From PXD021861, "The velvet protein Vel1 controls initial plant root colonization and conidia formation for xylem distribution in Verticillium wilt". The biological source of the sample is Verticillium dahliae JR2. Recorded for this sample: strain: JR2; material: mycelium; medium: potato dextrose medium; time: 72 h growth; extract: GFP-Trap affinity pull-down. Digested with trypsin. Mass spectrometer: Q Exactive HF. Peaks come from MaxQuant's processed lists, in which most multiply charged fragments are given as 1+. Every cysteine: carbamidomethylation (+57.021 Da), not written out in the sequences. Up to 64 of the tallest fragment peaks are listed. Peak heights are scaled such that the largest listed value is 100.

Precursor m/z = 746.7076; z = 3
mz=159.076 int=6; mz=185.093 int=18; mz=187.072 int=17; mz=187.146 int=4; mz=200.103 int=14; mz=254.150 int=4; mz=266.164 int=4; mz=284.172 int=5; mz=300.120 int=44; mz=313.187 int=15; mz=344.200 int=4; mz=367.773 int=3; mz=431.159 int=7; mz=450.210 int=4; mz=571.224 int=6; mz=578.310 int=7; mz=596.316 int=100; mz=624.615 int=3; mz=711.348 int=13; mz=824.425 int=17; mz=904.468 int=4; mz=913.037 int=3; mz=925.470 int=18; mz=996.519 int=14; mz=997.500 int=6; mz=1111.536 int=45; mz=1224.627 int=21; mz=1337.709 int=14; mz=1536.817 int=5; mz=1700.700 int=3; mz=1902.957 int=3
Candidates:
* (ac)-AADMGTIAQLLDATLDPSQHK - 99%
PTMs: acetylation on the N-terminus | Molecular formula: C95H156N26O34S | Calculated monoisotopic mass: 2237.0998 Da | Intensity explained: 92% | Cleavages seen: 13 of 20 | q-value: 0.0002 | Species: Verticillium dahliae
Identified fragments: 596.316 y5; 1111.536 y10; 300.120 b3; 1224.627 y11; 185.093 b2; 925.470 y8; 824.425 y7; 187.072 internal AD; 313.187 internal IAQ; 200.103 internal AQ; 1337.709 y12; 996.519 y9; 711.348 y6; 578.310 y5-H2O; 431.159 b4; 571.224 b6-H2O; 159.076 internal GT; 284.172 y2; 1536.817 y14; 450.210 internal PSQH; 266.164 y2-H2O; 904.468 y17^2+